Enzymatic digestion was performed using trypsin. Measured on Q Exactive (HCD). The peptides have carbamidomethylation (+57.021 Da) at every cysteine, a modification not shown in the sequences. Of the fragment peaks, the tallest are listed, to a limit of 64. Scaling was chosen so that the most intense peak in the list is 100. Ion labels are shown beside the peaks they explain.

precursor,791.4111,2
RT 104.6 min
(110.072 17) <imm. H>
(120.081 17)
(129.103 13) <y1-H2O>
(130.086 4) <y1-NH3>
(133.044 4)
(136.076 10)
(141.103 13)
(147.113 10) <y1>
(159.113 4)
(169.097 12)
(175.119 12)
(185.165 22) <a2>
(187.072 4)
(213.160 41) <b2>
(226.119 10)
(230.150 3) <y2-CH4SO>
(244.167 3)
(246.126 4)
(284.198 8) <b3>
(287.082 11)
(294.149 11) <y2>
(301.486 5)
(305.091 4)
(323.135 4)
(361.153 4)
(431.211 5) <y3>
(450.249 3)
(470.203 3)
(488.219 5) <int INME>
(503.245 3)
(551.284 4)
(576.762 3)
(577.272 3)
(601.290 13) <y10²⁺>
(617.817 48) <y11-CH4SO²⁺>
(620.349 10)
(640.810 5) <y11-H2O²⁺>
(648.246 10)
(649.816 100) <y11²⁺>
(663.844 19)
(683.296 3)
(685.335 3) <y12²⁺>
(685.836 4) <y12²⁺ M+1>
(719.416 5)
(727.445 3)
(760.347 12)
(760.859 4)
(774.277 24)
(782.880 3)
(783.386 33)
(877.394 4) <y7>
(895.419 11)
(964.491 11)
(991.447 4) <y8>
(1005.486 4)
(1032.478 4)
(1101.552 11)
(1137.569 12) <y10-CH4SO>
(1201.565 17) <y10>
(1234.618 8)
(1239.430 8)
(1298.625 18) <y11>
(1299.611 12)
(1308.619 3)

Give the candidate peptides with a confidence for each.
VLAPPINMESVHM[Oxidation]K
How sure: 0.98
Other candidates: -

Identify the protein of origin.
Coatomer subunit delta (ARCN1, Q5ZL57, Gallus gallus), residues 263 to 276.

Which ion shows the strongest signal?
That peak, m/z 649.816, is y11²⁺: the last 11 residues (PPINMESVHMK), charge 2+.

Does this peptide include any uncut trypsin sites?
There are none.